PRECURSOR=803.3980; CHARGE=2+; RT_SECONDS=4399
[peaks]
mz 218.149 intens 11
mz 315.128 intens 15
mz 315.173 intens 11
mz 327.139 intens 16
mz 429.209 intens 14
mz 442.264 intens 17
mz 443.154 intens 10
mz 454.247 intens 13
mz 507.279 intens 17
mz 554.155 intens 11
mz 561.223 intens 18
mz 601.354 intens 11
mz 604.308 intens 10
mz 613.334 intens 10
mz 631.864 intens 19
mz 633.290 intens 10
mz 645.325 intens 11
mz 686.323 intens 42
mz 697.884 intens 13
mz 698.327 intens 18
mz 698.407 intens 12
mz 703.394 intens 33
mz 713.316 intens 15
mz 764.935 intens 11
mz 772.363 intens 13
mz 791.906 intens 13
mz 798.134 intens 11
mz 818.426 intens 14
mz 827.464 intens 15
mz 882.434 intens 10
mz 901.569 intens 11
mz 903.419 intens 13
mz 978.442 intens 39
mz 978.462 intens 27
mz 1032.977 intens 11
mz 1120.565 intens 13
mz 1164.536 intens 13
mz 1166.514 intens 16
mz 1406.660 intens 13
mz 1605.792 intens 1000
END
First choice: KALEWC[Carbamidomethyl]DVANMLR
Reliability: highly likely
Modifications: carbamidomethylation on C6
Chemical formula: C69H112N20O20S2
Theoretical neutral mass: 1604.7803 Da
Explained intensity: 71%
Backbone bonds with an ion: 5 of 12
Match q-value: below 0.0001
From protein: Aspartate carbamoyltransferase catalytic subunit (pyrB, A5FB79)
Location: 212-224
Assignments: 1605.792 -> precursor, 978.442 -> y8, 703.394 -> y6, 442.264 -> b4, 818.426 -> y7, 1164.536 -> y9, 1406.660 -> y11, 903.419 -> b7

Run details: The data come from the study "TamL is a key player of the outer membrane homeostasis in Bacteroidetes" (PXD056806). Taxonomy: Flavobacterium johnsoniae. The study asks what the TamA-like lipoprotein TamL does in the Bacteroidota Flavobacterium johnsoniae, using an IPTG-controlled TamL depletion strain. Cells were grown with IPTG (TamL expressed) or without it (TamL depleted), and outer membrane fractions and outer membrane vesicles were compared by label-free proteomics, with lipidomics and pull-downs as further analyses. The sample: medium: CYE medium. The proteins were cleaved with trypsin. The instrument in this experiment was timsTOF Pro.